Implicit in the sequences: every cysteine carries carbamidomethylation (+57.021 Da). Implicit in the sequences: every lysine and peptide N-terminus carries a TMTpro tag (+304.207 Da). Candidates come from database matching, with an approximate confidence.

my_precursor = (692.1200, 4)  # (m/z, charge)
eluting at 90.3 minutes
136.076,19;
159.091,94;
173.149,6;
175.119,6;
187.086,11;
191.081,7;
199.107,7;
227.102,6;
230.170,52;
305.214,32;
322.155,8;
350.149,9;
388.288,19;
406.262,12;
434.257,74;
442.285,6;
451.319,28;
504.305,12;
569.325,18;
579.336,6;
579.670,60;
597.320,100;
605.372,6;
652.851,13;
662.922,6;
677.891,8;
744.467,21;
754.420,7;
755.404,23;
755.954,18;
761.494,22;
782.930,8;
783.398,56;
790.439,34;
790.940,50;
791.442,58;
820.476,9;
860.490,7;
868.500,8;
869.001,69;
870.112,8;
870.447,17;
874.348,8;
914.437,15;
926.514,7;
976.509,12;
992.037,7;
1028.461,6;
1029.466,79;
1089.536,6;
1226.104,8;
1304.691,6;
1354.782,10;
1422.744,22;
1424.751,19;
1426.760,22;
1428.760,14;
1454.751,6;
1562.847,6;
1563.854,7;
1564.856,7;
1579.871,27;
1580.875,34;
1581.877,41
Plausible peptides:
#1 EYWMDPEGEMKPGRK (near certain, 99%)
PTMs: only the fixed ones | Theoretical neutral mass: 2764.4498 Da | Precursor error: +0.4 ppm | Share of listed intensity explained: 62% | Cleavages seen: 10 of 14 | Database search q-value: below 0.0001 | Protein match: Activated RNA polymerase II transcriptional coactivator p15 (SUB1, P53999) | Neutral mass: 2764.451 Da | Residues the ladder does not order: G8-E9, M10-K11, P12-R14
Annotated peaks:
immonium Y 136.076
immonium W 159.091
int PE-CO 199.107
int PE 227.102
cleaved tag 305.214
int YW-CO 322.155
int YW 350.149
a1+ 406.262
b1+ 434.257
y6+++ 442.285
y1+ 451.319
y8+++ 504.305
a2+ 569.325
y10+++ 579.670
b2+ 597.320
y6++ 662.922
y4-NH3+ 744.467
a3+ 755.404
y8++ 755.954
y4+ 761.494
b3+ 783.398
int EMKP 790.439
y9++ 820.476
y10-NH3++ 860.490
y10++ 869.001
b4+ 914.437
y11++ 926.514
int PEGEMK 976.509
y12++ 992.037
b5+ 1029.466

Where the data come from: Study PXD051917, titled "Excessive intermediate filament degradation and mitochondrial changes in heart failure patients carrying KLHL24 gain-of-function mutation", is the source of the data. The sample material stems from Homo sapiens. Enzyme: trypsin. MS2 spectra: HCD, acquired on Orbitrap Exploris 480.